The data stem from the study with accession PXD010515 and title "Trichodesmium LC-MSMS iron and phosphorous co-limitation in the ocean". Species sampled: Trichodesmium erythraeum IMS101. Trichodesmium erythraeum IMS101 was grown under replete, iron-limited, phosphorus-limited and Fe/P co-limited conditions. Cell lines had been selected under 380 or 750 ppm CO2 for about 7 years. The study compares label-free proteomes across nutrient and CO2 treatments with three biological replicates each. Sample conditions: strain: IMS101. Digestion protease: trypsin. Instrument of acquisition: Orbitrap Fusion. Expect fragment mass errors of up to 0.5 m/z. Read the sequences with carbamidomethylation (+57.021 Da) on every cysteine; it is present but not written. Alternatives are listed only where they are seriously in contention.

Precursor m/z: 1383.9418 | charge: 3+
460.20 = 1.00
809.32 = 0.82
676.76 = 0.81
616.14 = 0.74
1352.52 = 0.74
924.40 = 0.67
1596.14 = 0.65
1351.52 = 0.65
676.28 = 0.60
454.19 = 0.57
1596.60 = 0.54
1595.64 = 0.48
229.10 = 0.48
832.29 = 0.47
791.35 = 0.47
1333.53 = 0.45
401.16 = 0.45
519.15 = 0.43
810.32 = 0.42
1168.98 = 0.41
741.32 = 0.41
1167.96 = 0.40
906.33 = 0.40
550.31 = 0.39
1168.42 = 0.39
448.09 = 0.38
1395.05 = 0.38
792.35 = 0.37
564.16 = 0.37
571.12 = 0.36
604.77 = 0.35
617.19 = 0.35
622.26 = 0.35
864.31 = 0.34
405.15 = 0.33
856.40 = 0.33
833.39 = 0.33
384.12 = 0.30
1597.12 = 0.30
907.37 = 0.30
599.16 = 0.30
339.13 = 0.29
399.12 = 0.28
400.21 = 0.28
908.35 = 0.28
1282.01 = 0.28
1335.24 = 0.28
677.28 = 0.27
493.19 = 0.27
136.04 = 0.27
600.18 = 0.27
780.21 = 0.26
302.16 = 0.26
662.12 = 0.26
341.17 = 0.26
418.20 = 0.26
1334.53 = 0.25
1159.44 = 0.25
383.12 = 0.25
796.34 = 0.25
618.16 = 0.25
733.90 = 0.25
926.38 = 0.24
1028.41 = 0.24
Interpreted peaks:
460.20  y3 +RER
809.32  y6 +SFD
405.15  y6++
924.40  y7 +D
1351.52  y12
676.28  y12++
733.90  y13++ +D
1028.41  y18++
1167.96  y20++ +MF
1282.01  y22++ +ID
1595.64  y28++
493.19  b4
564.16  b5 +A
796.34  b7-H2O
1333.53  b23-H2O++ or y12-H2O
136.04  imm Y
810.32  y6 13C
Likeliest peptide: YTNNASYFPGFTPQIDMFYETPVDGSPADDSFDRER, fairly high
Modified residues: none
Monoisotopic mass: 4148.8011 Da
Mass error: +0.6 ppm
Share of listed intensity explained: 31%
Cleavages seen: 11 of 35
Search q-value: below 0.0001
Measured neutral mass: 4148.804 Da
Residues the ladder does not order: Y1-N4, S6-F8, P9-Q14, I15-D16, M17-F18, Y19-V23, G25-D29, S31-D33, R34-R36